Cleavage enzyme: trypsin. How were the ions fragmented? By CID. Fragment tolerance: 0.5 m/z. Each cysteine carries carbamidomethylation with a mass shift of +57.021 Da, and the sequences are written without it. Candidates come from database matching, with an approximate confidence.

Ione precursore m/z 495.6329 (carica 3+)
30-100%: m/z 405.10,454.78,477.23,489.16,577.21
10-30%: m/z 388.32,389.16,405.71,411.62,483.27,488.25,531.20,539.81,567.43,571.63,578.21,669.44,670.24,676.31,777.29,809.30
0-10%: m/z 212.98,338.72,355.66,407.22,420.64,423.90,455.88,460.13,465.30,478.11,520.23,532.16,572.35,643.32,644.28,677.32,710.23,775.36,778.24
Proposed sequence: KQPDGIAVVGIFLK (secure, 99%)
Monoisotopic mass: 1483.8762 Da; Error: +0.4 ppm; Explained intensity: 53%; Cleavages seen: 6 of 13; Measured neutral mass: 1483.877 Da; Residues the ladder does not order: K1-I6, F12-K14
Peaks accounted for: 338.72 -> y6(2+), 355.66 -> b7(2+), 388.32 -> y7(2+), 389.16 -> y3-H2O, 405.10 -> b8(2+), 407.22 -> y3, 423.90 -> y8(2+), 454.78 -> b9(2+), 483.27 -> b10(2+), 520.23 -> y4, 539.81 -> b11(2+), 577.21 -> y5, 578.21 -> y5 M+1, 676.31 -> y6, 677.32 -> y6 M+1, 710.23 -> b7, 775.36 -> y7, 809.30 -> b8